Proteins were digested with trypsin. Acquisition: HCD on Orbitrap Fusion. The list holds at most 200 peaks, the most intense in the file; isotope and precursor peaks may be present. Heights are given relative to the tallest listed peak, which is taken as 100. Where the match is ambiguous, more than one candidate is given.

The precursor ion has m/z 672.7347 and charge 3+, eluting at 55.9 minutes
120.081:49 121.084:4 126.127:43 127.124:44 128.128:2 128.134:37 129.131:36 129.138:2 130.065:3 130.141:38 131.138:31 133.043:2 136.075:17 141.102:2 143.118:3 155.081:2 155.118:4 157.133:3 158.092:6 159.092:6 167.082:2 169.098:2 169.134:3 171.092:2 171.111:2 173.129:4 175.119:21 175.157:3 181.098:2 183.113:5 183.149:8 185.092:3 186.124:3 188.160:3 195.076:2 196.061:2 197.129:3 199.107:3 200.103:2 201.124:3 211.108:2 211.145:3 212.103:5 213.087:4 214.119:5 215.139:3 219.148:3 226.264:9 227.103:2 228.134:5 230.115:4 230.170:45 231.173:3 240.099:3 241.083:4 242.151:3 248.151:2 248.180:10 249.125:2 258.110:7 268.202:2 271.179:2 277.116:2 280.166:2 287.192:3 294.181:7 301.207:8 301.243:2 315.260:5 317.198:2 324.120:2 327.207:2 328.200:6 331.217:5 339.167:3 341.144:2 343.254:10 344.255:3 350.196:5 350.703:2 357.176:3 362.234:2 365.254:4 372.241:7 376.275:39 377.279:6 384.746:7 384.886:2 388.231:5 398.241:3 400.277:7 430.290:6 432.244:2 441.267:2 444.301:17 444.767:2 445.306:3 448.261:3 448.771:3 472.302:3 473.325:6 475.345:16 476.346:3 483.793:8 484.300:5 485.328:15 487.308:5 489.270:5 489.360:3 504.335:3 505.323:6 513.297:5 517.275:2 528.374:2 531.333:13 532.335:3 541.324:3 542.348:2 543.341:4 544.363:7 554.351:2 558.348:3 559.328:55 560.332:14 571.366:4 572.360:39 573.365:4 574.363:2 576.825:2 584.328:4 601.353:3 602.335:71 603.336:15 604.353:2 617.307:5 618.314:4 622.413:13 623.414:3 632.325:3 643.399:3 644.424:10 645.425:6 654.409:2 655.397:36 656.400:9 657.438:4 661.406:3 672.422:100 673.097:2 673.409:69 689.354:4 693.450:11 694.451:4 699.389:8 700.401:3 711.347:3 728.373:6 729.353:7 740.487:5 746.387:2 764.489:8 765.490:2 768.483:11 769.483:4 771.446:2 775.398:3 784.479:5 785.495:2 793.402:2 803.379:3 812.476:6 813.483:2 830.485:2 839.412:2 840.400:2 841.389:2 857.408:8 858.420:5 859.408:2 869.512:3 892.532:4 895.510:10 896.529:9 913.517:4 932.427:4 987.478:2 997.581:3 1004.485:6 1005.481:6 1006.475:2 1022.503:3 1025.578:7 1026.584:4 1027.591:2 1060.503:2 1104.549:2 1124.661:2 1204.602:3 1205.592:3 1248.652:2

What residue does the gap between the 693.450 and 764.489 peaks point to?
Gap of 71.039 observed, consistent with residue mass 71.037 for alanine (A).

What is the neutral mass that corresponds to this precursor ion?
2015.182 Da [(m/z − 1.00728) × 3].

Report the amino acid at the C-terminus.
Lysine, symbol K.

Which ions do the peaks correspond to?
y1 +K(tmt) (376.275), y2 +V (475.345), y3 +F (622.413), y4 +A (693.450), y5 +A (764.489), b1 +(tmt)-T (331.217), b2 +L (444.301), b4 +PN (655.397), b5 +I (768.483), b6 +Q (896.529), b7 +E (1025.578), b8 +V (1124.661), a5 (740.487), a7 (997.581), QEV-H2O internal (339.167), QEV internal (357.176), F immonium (120.081), cleaved tag (230.170), reporter ion (126.127), reporter ion (127.124), reporter ion (128.128), reporter ion (128.134), reporter ion (129.131), reporter ion (129.138), reporter ion (130.141), reporter ion (131.138), F immonium 13C (121.084), cleaved tag 13C (231.173), y1 13C (377.279), b2 13C (445.306), y2 13C (476.346), y3 13C (623.414), b4 13C (656.400), y4 13C (694.451), y5 13C (765.490), b5 13C (769.483), b7 13C (1026.584), b7 13C2 (1027.591)

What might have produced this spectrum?
(tmt)-TLPNIQEVQAAFVK(tmt) [99%]

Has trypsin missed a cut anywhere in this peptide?
Zero.

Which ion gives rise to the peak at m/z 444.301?
The peak at m/z 444.301 is assigned to b2, which represents the first 2 residues (TL), charge 1+.

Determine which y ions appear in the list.
y1, y2, y3, y4 and y5.